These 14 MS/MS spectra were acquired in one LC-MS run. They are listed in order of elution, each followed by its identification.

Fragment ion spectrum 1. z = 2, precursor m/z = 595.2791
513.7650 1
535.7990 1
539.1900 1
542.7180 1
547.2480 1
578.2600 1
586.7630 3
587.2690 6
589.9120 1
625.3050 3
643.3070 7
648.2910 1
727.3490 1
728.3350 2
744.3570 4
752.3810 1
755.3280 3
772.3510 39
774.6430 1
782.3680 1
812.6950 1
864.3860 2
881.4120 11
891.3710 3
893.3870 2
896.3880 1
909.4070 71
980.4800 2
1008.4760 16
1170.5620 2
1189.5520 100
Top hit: RQQETEHVY 99%
Bonds covered: 5 of 8 | Taxon: Homo sapiens | Measured neutral mass: 1188.544 Da
Matched peaks: y4 = 547.2480, precursor-NH3++ = 586.7630, b5-H2O = 625.3050, b5 = 643.3070, y5 = 648.2910, a6 = 744.3570, b6-NH3 = 755.3280, b6 = 772.3510, a7 = 881.4120, b7 = 909.4070, a8 = 980.4800, b8 = 1008.4760, precursor = 1189.5520

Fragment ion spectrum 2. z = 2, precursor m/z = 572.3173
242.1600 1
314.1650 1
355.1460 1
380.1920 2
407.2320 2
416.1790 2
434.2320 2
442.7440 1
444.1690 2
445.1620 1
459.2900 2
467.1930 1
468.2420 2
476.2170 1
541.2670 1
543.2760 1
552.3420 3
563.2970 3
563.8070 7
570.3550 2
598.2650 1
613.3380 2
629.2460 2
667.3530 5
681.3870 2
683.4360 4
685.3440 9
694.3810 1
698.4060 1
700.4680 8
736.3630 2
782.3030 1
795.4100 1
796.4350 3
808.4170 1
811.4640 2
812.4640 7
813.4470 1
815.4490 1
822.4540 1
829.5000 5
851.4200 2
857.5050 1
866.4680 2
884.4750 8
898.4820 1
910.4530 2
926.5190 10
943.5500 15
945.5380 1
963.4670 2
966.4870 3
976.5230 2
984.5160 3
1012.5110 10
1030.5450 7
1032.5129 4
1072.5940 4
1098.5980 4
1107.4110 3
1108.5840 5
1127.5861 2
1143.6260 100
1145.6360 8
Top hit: AENEKLKAQL 99%
Bonds covered: 7 of 9 | Taxon: Homo sapiens | Measured neutral mass: 1142.620 Da
Matched peaks: y3-NH3 = 314.1650, b7++ = 407.2320, a4 = 416.1790, b8-NH3++ = 434.2320, b8++ = 442.7440, b4 = 444.1690, y4 = 459.2900, precursor-NH3++ = 563.8070, y6-NH3 = 683.4360, b6 = 685.3440, y6 = 700.4680, b7 = 813.4470, y7 = 829.5000, b8-H2O = 866.4680, b8 = 884.4750, y8-NH3 = 926.5190, y8 = 943.5500, y9 = 1072.5940, precursor = 1143.6260

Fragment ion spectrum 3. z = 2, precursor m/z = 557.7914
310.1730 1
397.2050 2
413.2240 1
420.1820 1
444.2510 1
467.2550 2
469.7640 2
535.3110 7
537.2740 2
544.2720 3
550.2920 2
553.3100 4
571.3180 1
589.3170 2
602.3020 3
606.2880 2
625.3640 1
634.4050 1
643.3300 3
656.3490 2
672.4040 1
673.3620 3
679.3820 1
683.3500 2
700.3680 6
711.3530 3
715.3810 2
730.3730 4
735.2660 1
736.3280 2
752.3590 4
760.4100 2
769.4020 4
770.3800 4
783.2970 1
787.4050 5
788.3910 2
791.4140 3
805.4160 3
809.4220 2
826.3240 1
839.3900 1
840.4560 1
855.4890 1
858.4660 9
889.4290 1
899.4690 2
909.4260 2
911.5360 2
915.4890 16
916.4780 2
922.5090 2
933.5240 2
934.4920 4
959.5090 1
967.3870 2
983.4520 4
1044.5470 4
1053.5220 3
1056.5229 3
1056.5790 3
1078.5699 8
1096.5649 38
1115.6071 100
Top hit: QQKSVFSKY 99%
Bonds covered: 7 of 8 | Taxon: Homo sapiens | Measured neutral mass: 1113.568 Da
Matched peaks: y2 = 310.1730, y3 = 397.2050, b8++ = 467.2550, y4 = 544.2720, b5-H2O = 553.3100, b5 = 571.3180, y5 = 643.3300, b6-H2O = 700.3680, y6 = 730.3730, b7-H2O = 787.4050, b7-NH3 = 788.3910, b7 = 805.4160, y7-H2O = 840.4560, y7 = 858.4660, b8-H2O = 915.4890, b8-NH3 = 916.4780

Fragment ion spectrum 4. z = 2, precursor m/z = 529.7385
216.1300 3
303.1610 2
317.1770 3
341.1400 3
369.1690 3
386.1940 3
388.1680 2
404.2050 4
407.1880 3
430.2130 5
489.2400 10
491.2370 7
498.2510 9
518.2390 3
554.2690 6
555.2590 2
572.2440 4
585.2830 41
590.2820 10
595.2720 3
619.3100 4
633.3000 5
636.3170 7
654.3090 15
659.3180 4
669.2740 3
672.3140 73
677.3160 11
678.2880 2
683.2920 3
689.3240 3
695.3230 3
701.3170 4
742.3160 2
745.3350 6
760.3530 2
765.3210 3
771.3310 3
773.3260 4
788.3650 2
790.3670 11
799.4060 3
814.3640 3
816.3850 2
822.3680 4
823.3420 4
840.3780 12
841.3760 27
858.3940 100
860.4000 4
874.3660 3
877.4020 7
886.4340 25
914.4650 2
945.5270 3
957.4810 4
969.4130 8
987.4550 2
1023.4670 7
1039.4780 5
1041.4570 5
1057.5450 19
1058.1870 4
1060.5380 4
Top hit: AEWSSKTSY 99%
Bonds covered: 7 of 8 | Taxon: Homo sapiens | Measured neutral mass: 1057.462 Da
Matched peaks: internal SK = 216.1300, internal SSK = 303.1610, internal SKT = 317.1770, internal SSKT = 404.2050, internal WSSK = 489.2400, y4 = 498.2510, y5 = 585.2830, y6-H2O = 654.3090, y6 = 672.3140, b6 = 689.3240, b7 = 790.3670, y7-H2O = 840.3780, y7-NH3 = 841.3760, y7 = 858.3940, b8 = 877.4020, y8-H2O = 969.4130

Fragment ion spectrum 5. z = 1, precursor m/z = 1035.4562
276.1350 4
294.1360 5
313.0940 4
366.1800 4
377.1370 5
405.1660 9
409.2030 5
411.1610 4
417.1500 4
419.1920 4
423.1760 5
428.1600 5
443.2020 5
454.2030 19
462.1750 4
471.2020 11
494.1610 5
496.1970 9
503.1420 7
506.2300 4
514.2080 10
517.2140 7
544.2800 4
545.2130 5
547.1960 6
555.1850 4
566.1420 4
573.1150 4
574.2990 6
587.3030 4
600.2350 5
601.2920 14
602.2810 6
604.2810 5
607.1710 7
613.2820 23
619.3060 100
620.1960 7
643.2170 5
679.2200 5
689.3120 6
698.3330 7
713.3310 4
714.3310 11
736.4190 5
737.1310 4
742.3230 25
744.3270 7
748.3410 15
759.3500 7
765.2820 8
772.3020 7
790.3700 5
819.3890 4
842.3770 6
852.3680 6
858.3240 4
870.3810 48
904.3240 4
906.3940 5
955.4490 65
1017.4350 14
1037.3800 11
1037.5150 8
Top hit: SEAEPVEQF 99%
Bonds covered: 7 of 8 | Taxon: Homo sapiens | Measured neutral mass: 1034.449 Da
Matched peaks: y2-H2O = 276.1350, y2 = 294.1360, b4 = 417.1500, y3 = 423.1760, b5-H2O = 496.1970, b5 = 514.2080, y5-H2O = 601.2920, y5-NH3 = 602.2810, b6 = 613.2820, y5 = 619.3060, a7 = 714.3310, b7 = 742.3230, y6 = 748.3410, y7 = 819.3890, a8 = 842.3770, b8-H2O = 852.3680, b8 = 870.3810, precursor-H2O = 1017.4350

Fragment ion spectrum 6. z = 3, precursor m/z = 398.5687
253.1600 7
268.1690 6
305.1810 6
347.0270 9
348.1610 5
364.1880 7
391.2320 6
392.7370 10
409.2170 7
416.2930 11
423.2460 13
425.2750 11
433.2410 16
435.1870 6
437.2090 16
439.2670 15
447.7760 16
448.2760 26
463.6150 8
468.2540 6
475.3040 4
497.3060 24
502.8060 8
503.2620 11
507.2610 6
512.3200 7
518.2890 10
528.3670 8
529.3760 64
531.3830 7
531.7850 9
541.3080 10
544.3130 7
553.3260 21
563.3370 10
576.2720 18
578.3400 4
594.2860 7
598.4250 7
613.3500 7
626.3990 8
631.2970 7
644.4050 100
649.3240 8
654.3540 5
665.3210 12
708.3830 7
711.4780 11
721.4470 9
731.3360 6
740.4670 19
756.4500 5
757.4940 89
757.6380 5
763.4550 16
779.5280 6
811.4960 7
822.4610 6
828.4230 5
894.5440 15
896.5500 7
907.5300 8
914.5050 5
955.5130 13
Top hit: AEVHIDIRKL 99%
Bonds covered: 6 of 9 | Taxon: Homo sapiens | Measured neutral mass: 1192.684 Da
Matched peaks: a4 = 409.2170, y3 = 416.2930, b4 = 437.2090, y7-NH3++ = 439.2670, y7++ = 447.7760, y8++ = 497.3060, y4 = 529.3760, y9-NH3++ = 553.3260, y5-H2O = 626.3990, y5 = 644.4050, b6 = 665.3210, y6-NH3 = 740.4670, y6 = 757.4940, y7 = 894.5440

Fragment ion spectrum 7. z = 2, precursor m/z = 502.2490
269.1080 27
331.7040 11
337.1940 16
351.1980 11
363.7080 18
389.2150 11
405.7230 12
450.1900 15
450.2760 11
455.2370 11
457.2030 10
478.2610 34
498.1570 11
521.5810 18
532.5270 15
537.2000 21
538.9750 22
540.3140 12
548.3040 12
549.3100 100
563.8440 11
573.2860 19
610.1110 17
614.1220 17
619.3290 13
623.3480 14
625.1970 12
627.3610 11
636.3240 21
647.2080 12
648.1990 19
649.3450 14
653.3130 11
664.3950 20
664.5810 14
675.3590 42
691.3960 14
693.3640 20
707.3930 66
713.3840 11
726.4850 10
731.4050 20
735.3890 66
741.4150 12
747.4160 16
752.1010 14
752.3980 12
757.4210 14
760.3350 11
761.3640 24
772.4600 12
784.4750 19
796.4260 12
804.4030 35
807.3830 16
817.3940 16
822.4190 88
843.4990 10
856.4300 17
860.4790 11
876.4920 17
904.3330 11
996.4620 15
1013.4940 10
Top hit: VAHGLAWSY 99%
Bonds covered: 3 of 8 | Taxon: Homo sapiens | Measured neutral mass: 1002.483 Da
Matched peaks: y2 = 269.1080, b6 = 549.3100, a7 = 707.3930, b7 = 735.3890, b8-H2O = 804.4030, b8 = 822.4190

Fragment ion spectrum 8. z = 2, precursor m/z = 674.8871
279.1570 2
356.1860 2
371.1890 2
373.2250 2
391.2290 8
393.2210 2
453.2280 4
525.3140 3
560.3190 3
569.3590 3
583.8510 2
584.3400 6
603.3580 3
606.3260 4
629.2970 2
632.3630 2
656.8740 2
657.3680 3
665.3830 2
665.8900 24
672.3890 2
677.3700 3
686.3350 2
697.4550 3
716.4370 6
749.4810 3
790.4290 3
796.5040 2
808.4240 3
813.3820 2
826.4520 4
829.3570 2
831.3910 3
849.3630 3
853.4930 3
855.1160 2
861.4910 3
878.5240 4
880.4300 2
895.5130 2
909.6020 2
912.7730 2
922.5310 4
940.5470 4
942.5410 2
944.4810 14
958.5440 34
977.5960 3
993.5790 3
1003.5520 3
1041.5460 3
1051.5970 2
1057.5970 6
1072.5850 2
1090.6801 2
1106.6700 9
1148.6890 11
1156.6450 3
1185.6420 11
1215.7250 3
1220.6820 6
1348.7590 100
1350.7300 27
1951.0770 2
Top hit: KYVPAIAHLIHS 99%
Bonds covered: 9 of 11 | Taxon: Homo sapiens | Measured neutral mass: 1347.760 Da
Matched peaks: y3 = 356.1860, b3-H2O = 373.2250, b3 = 391.2290, internal AIAH = 393.2210, internal PAIAHL = 603.3580, y5 = 606.3260, precursor-H2O++ = 665.8900, b6 = 672.3890, y6 = 677.3700, y7 = 790.4290, y8 = 861.4910, y9-H2O = 940.5470, y9 = 958.5440, b9 = 993.5790, y10 = 1057.5970, b10 = 1106.6700, y11 = 1220.6820, precursor = 1348.7590
Likely co-fragmented peptide: QEIVEKVIKVY, 2+, precursor 674.39. Ions: b3 = 371.1890, y6 = 749.4810, b7 = 826.4520, y7 = 878.5240, y8 = 977.5960, y9 = 1090.6801

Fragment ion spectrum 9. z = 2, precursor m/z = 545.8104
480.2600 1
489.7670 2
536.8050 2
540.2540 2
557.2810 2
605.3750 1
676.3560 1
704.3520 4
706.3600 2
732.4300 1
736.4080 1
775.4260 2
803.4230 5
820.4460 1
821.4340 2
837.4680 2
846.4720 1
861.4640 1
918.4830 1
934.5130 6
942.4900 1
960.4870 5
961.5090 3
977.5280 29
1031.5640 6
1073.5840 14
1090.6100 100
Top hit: RPTMAFVRL 90%
Bonds covered: 8 of 8 | Taxon: Homo sapiens | Measured neutral mass: 1089.606 Da
Matched peaks: b8++ = 480.2600, precursor-H2O++ = 536.8050, b5-NH3 = 540.2540, b5 = 557.2810, y5 = 605.3750, a6 = 676.3560, b6 = 704.3520, y6 = 736.4080, a7 = 775.4260, b7 = 803.4230, y7-NH3 = 820.4460, y7 = 837.4680, y8 = 934.5130, b8-NH3 = 942.4900, precursor = 1090.6100

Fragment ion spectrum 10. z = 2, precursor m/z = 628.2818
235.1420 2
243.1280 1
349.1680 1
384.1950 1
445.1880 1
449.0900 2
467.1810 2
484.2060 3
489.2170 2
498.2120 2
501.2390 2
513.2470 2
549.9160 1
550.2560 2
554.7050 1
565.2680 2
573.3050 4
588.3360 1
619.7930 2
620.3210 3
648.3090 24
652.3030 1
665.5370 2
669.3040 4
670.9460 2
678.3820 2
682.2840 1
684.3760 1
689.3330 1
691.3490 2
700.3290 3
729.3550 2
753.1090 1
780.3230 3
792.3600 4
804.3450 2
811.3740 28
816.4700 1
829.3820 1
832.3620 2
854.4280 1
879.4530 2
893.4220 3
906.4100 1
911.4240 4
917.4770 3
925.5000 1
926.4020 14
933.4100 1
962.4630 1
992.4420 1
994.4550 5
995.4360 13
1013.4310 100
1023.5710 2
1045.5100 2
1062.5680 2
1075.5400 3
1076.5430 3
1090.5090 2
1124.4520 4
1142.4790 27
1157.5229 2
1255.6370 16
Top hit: LESDYFRYY 99%
Bonds covered: 7 of 8 | Taxon: Homo sapiens | Measured neutral mass: 1254.549 Da
Matched peaks: b2 = 243.1280, b4 = 445.1880, y3-NH3 = 484.2060, y7-H2O++ = 498.2120, y3 = 501.2390, y4 = 648.3090, y5 = 811.3740, b7-H2O = 893.4220, b7 = 911.4240, y6 = 926.4020, y7-H2O = 995.4360, y7 = 1013.4310, y8-H2O = 1124.4520, y8 = 1142.4790

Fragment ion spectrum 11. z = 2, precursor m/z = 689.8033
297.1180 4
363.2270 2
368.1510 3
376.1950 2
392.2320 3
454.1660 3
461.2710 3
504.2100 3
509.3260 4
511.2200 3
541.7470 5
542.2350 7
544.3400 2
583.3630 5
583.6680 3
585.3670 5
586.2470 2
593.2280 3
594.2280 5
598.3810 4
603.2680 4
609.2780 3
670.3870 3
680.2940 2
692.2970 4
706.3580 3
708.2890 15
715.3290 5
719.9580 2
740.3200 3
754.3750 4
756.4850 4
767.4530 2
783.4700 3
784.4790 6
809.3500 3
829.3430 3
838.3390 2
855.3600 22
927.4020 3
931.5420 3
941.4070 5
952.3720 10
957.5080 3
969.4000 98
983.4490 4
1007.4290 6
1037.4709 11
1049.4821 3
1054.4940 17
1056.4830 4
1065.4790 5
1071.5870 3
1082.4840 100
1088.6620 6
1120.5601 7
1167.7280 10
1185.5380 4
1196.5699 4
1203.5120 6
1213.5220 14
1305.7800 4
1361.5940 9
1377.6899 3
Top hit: TEHPENFNLMF 99%
Bonds covered: 6 of 10 | Taxon: Homo sapiens | Measured neutral mass: 1377.592 Da
Matched peaks: b3 = 368.1510, b9++ = 541.7470, a6 = 680.2940, b6 = 708.2890, internal PENFNL = 715.3290, b7-NH3 = 838.3390, b7 = 855.3600, a8 = 941.4070, b8-NH3 = 952.3720, b8 = 969.4000, a9 = 1054.4940, b9 = 1082.4840, a10 = 1185.5380, b10 = 1213.5220

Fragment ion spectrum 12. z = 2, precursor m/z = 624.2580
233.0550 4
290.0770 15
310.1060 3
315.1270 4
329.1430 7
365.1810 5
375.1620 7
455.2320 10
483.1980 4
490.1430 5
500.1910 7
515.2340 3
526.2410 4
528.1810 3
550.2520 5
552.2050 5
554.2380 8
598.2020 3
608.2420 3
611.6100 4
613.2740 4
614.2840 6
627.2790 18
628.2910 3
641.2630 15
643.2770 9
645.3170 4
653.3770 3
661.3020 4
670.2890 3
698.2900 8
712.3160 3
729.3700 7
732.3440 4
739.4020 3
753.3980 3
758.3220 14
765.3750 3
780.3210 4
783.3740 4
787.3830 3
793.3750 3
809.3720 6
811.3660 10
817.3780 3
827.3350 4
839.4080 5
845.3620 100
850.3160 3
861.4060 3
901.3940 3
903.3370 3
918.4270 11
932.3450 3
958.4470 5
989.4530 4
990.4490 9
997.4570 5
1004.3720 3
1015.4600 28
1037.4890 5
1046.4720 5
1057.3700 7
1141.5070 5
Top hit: CEGISMGDHLW 99%
Bonds covered: 6 of 10 | Taxon: Homo sapiens | Measured neutral mass: 1246.501 Da
Matched peaks: b2 = 233.0550, b3 = 290.0770, internal GDH = 310.1060, y3 = 455.2320, y5 = 627.2790, y5 isotope = 628.2910, y6 = 758.3220, y7-H2O = 827.3350, y7 = 845.3620, y8 = 958.4470, y9-H2O = 997.4570, y9 = 1015.4600

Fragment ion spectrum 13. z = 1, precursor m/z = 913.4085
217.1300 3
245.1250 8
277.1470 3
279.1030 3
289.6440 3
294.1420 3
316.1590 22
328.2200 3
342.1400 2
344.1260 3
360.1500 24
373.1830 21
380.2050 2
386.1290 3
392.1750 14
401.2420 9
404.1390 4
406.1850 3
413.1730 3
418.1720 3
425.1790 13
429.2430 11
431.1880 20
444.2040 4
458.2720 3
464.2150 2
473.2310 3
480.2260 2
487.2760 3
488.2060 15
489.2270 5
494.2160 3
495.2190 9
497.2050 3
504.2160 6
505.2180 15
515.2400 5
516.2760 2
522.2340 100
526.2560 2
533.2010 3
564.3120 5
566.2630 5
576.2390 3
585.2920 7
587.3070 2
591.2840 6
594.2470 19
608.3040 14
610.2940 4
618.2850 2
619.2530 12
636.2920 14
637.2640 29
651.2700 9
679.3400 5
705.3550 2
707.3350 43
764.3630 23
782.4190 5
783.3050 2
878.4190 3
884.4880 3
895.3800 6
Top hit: IYDPFAGM 99%
Bonds covered: 6 of 7 | Taxon: Homo sapiens | Measured neutral mass: 912.401 Da
Matched peaks: internal PF-CO = 217.1300, internal PF = 245.1250, b2 = 277.1470, internal PFA = 316.1590, internal DPF = 360.1500, internal PFAG = 373.1830, b3 = 392.1750, y4 = 425.1790, internal DPFA = 431.1880, b4 = 489.2270, y5 = 522.2340, a5 = 608.3040, b5-H2O = 618.2850, y6-H2O = 619.2530, b5 = 636.2920, y6 = 637.2640, a6 = 679.3400, b6 = 707.3350, b7 = 764.3630, precursor-H2O = 895.3800

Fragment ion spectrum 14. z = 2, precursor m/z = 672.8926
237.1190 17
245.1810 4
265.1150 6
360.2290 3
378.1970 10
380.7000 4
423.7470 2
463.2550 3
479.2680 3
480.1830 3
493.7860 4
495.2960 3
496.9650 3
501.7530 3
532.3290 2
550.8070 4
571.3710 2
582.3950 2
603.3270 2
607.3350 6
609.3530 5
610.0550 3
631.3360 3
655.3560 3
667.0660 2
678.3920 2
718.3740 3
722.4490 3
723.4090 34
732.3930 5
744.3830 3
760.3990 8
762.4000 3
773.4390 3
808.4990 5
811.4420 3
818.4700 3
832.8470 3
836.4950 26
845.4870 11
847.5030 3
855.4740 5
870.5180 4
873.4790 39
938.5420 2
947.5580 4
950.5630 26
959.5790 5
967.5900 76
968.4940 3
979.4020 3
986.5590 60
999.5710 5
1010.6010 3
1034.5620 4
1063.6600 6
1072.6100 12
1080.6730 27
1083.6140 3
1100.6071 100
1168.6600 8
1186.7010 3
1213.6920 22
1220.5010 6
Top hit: TYLPREILNLI 99%
Bonds covered: 9 of 10 | Taxon: Homo sapiens | Measured neutral mass: 1343.771 Da
Matched peaks: a2 = 237.1190, y2 = 245.1810, b2 = 265.1150, b3 = 378.1970, b6++ = 380.7000, b8++ = 493.7860, y9-NH3++ = 532.3290, b9++ = 550.8070, b10++ = 607.3350, b5 = 631.3360, internal PREILN = 723.4090, a6 = 732.3930, b6 = 760.3990, a7 = 845.4870, b7-H2O = 855.4740, y7 = 870.5180, b7 = 873.4790, y8-NH3 = 950.5630, y8 = 967.5900, b8 = 986.5590, y9-NH3 = 1063.6600, a9 = 1072.6100, y9 = 1080.6730, b9 = 1100.6071, b10 = 1213.6920

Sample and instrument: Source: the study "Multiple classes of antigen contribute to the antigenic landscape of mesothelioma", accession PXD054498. The sample analysed here came from Homo sapiens. The study maps the HLA class I immunopeptidome of mesothelioma to find candidate vaccine antigens such as cancer-testis antigens, endogenous retrovirus peptides and modified peptides. This deposit holds four pleural effusion cell samples, one per patient with epithelioid mesothelioma, each analysed once; there is no control group. The experiment did not involve protease digestion of the sample. The instrument in this experiment was Bruker Daltonics timsTOF series.